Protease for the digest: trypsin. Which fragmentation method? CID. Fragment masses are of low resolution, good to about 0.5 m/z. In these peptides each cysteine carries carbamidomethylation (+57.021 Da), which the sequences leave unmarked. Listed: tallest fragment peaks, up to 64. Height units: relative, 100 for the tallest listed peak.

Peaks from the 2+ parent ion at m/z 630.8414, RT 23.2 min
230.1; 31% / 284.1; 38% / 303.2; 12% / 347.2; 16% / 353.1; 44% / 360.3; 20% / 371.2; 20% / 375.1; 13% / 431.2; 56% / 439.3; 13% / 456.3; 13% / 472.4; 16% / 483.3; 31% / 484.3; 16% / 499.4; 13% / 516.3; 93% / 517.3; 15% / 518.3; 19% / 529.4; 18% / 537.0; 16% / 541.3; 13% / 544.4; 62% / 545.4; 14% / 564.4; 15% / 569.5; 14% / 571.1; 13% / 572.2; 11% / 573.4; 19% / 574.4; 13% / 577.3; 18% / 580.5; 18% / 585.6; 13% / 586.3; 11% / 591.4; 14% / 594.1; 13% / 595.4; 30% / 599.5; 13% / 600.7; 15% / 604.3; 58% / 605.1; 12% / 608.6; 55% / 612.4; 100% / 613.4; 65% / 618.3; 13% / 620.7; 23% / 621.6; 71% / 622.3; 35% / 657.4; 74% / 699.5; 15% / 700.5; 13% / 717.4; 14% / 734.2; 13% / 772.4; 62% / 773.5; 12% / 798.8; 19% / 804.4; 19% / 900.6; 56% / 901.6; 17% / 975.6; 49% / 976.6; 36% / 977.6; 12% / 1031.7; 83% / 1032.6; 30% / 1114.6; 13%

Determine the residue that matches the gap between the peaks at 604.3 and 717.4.
The step is 113.1; leucine or isoleucine (L/I) has residue mass 113.1 and matches it.

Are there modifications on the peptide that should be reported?
No, none.

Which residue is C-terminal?
Lysine (K).

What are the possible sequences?
TQMQDIIAGRK (confident, 99%)

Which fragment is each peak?
516.3 y9²⁺, 1031.7 y9, 657.4 y6, 621.6 parent-H2O²⁺, 772.4 y7, 544.4 y5, 604.3 b5, 431.2 y4, 900.6 y8, 230.1 b2, 1032.6 y9 isotope, 360.3 y3, 580.5 y10²⁺, 545.4 y5 isotope, 717.4 b6, 1114.6 b10, 773.5 y7 isotope, 303.2 y2

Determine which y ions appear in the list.
y2, y3, y4, y5, y6, y7, y8, y9 and y10.

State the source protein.
PTS system glucose-specific EIICBA component (ptsG, P20166), residues 508 to 518.